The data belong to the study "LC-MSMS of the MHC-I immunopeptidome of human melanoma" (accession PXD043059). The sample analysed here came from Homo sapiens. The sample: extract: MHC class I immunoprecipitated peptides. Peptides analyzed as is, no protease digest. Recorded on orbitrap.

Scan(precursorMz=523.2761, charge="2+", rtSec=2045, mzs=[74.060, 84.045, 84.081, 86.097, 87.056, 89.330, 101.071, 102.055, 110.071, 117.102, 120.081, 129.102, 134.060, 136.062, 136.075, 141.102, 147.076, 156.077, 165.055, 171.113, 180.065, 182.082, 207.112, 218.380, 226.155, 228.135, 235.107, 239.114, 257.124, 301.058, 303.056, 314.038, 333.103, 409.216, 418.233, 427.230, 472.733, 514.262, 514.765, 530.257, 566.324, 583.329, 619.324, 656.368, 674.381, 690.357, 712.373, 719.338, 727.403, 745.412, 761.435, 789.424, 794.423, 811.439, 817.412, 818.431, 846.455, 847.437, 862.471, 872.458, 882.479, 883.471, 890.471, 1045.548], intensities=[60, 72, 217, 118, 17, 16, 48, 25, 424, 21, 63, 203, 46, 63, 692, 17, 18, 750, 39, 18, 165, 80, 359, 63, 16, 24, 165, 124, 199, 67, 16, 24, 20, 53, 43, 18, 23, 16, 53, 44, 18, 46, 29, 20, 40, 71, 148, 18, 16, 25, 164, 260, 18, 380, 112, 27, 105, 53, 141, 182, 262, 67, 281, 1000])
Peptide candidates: {"YAVERAVTH": "near certain"}
Formula: C46H72N14O14 | Calculated mass: 1044.5352 Da | Mass error: +2.3 ppm | Intensity explained: 73% | Backbone bonds with an ion: 8 of 8 | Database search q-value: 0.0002 | Source protein: Heterogeneous nuclear ribonucleoprotein L-like (HNRNPLL, Q8WVV9) | Residues: 383-391
Matched peaks:
74.060,immonium T
84.045,immonium E-H2O
102.055,immonium E
110.071,immonium H
136.075,immonium Y
156.077,y1
171.113,internal-AV
207.112,a2
235.107,b2
239.114,y2-H2O
257.124,y2
409.216,y4-H2O
427.230,y4
514.765,precursor-NH3 2+
583.329,y5
619.324,b5
690.357,b6
712.373,y6
761.435,a7
789.424,b7
811.439,y7
872.458,b8-H2O
882.479,y8
890.471,b8
1045.548,precursor